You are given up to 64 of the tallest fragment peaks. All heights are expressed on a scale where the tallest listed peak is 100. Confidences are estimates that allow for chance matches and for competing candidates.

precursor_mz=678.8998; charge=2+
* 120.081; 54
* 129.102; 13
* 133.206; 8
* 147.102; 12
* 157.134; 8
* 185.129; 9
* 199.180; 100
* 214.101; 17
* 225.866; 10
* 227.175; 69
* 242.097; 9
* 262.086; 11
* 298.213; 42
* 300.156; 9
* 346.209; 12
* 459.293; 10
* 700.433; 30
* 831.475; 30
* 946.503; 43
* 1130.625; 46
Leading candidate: LIALDMGALIAGAK, near certain
Modified residues: none
Calculated mass: 1355.7847 Da
Organism: Solanum lycopersicum
Stretches of unproven order: G7-L9, A11-K14
Ion assignments: 346.209 is y4 | 459.293 is y5 | 700.433 is y8 | 831.475 is y9 | 946.503 is y10 | 1130.625 is y12 | 227.175 is b2 | 298.213 is b3 | 129.102 is y1-18 | 199.180 is a2 | 157.134 is int(IA-28) | 185.129 is int(IA) | 300.156 is int(ALD)

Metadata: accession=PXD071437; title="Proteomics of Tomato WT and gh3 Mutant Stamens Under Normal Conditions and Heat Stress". Species: Solanum lycopersicum. Sample conditions: strain: Micro-Tom; material: stamens from 10 mm floral buds. Protease: trypsin. Note that the instrument was Q Exactive.